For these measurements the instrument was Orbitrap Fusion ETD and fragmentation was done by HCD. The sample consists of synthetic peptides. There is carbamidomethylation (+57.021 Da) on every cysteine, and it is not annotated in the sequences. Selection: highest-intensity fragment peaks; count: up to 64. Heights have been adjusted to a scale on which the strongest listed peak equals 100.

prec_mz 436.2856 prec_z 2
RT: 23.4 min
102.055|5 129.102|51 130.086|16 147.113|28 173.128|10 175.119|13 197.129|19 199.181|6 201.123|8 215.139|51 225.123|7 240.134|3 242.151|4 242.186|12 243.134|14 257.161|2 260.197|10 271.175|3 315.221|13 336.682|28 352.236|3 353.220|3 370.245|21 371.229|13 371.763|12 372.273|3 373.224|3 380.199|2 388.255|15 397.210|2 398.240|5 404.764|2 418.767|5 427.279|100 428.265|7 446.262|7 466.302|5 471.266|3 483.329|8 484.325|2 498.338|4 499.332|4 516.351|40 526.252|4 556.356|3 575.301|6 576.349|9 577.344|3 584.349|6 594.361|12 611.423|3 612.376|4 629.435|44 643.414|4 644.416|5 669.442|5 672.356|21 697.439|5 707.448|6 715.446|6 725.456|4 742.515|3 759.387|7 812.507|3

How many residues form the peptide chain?
Its length is 7 residues.

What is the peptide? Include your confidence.
ELLKQIK
Confidence: fairly confident, 90%
Other possibilities: -

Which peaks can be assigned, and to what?
147.113 [y1 +K], 260.197 [y2 +I], 388.255 [y3 +Q], 516.351 [y4 +K], 629.435 [y5 +L], 315.221 [y5++], 742.515 [y6 +L], 371.763 [y6++], 243.134 [b2 +EL], 612.376 [b5 +LKQ], 725.456 [b6 +I], 129.102 [y1-H2O], 130.086 [y1-NH3], 242.186 [y2-H2O], 370.245 [y3-H2O], 371.229 [y3-NH3], 498.338 [y4-H2O], 225.123 [b2-H2O], 466.302 [b4-H2O], 594.361 [b5-H2O], 707.448 [b6-H2O], 102.055 [a1], 215.139 [a2], 427.279 [precursor-H2O++], 242.151 [QI internal], 257.161 [KQ internal], 483.329 [LLKQ internal]

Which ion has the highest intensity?
The signal at m/z 427.279 is annotated precursor-H2O++: the whole peptide after loss of water.

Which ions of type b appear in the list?
b2, b5 and b6.

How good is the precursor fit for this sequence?
Compared with the calculated m/z (436.2842), the error amounts to +3.2 ppm.